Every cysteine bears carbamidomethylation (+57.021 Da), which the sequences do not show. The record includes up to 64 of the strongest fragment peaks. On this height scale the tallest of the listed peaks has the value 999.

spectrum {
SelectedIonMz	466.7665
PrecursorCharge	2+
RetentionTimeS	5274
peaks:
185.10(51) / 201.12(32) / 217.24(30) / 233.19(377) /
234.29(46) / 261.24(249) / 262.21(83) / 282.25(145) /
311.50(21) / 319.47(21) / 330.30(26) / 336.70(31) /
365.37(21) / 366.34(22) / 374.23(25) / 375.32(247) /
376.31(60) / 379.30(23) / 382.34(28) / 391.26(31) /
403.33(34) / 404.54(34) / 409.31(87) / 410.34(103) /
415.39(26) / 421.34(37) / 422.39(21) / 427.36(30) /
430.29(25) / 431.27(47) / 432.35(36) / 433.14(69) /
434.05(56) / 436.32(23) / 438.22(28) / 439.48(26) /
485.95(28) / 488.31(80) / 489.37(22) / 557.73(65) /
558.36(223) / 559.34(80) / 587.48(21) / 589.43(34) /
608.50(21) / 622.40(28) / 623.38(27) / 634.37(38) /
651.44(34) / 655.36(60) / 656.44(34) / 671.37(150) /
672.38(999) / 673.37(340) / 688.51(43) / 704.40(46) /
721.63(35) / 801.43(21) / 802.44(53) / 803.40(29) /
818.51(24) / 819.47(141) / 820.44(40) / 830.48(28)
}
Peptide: IFNLYPR[Label:13C(6)15N(4)]
Confidence in the match: firm, 99%
Calculated monoisotopic mass: 931.5155 Da | Neutral mass: 931.518 Da | Order taken from the database: none
Peaks accounted for:
185.10	y1+
233.19	a2+
261.24	b2+
282.25	y2+
375.32	b3+
376.31	b3+ M+1
410.34	y6++
488.31	b4+
489.37	b4+ M+1
558.36	y4+
559.34	y4+ M+1
634.37	b5-NH3+
651.44	b5+
655.36	y5-NH3+
672.38	y5+
673.37	y5+ M+1
802.44	y6-NH3+
803.40	y6-NH3+ M+1
819.47	y6+
820.44	y6+ M+1

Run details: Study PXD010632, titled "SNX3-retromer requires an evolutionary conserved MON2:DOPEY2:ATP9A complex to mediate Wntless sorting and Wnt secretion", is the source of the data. Derived from Homo sapiens. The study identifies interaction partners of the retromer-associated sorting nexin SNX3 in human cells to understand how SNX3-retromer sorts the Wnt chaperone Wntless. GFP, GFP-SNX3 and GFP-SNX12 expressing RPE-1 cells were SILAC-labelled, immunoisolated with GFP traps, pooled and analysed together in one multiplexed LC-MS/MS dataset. The protease here was trypsin. The mass spectrometer used was LTQ Orbitrap Velos, with CID as the fragmentation method. Expect fragment mass errors of up to 0.5 m/z.